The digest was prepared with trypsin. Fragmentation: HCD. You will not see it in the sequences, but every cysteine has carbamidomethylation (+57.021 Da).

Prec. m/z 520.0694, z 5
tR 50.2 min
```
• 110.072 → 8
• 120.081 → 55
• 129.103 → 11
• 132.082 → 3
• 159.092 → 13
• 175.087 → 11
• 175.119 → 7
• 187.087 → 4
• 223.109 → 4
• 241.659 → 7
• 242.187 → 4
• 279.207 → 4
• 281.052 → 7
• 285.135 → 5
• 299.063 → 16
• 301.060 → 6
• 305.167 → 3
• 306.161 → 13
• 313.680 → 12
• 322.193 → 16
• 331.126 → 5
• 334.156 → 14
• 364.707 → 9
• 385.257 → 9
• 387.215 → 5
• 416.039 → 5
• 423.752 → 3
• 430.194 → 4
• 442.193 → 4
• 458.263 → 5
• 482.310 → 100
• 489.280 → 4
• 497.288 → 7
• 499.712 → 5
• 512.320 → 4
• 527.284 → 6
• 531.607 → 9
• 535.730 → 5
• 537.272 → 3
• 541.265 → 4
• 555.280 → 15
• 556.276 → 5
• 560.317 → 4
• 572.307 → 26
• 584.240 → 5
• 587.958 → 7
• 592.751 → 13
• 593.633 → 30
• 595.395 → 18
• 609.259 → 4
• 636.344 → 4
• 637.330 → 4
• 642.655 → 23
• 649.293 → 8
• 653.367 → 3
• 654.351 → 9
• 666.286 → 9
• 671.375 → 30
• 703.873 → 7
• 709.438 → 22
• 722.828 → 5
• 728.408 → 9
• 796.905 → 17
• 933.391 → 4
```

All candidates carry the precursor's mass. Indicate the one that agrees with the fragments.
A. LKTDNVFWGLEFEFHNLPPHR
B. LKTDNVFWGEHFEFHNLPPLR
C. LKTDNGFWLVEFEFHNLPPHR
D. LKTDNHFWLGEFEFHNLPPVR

B = LKTDNVFWGEHFEFHNLPPLR. The number of matched b and y ions is 9 for A, 17 for B, 4 for C and 4 for D.

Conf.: confident, 99%
Assignments:
482.310 → y4
120.081 → imm. F
593.633 → y14+++
671.375 → b6
572.307 → b5
642.655 → y15+++
709.438 → y6
595.395 → y5
796.905 → y13++
555.280 → b5-NH3
334.156 → internal FW
306.161 → internal FW-CO
159.092 → imm. W
531.607 → y13+++
385.257 → y3
654.351 → b6-NH3
110.072 → imm. H
241.659 → y4++
175.119 → y1
703.873 → y11++
497.288 → y8++
285.135 → internal HF
458.263 → b4
331.126 → internal TDN
430.194 → internal TDNV
242.187 → b2
653.367 → b6-H2O
423.752 → y7++